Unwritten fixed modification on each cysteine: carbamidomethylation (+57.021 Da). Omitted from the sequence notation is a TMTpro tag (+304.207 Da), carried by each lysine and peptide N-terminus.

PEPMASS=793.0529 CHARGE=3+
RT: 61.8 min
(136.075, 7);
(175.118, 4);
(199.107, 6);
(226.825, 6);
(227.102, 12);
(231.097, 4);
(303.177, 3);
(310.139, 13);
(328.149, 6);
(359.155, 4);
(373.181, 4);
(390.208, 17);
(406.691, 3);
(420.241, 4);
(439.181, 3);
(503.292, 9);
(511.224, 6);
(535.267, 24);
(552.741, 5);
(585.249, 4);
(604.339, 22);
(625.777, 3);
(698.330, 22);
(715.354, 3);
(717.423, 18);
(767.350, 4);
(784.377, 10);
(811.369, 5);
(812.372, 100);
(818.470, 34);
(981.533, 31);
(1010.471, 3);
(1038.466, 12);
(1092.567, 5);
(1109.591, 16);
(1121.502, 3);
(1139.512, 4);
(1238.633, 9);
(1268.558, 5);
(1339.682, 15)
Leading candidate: DDYNPETEQYTLTISQR (0.99)
Molecular formula: C96[13C]7H158N24[15N]2O38 | Monoisotopic mass: 2376.1406 Da | Intensity explained: 92% | Bonds covered: 15 of 16 | Observed mass: 2376.137 Da | Order taken from the database: P5-E6
Identified fragments: b4 (812.372); y7 (818.470); y8 (981.533); b2 (535.267); b3 (698.330); y5 (604.339); y6 (717.423); y3 (390.208); y9 (1109.591); y11 (1339.682); int. PET-H2O (310.139); int. PE (227.102); b6 (1038.466); a4 (784.377); y4 (503.292); y10 (1238.633); Imm-Y (136.075); int. PE-CO (199.107); int. PET (328.149); y9-NH3 (1092.567); b8 (1268.558); int. ET (231.097); y1 (175.118); int. PETEQ (585.249); b1 (420.241); b7 (1139.512); y3-NH3 (373.181); int. TEQ (359.155); y2 (303.177); b7-H2O (1121.502); a6 (1010.471)

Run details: Digested with trypsin. The measurements were made on Orbitrap Fusion Lumos.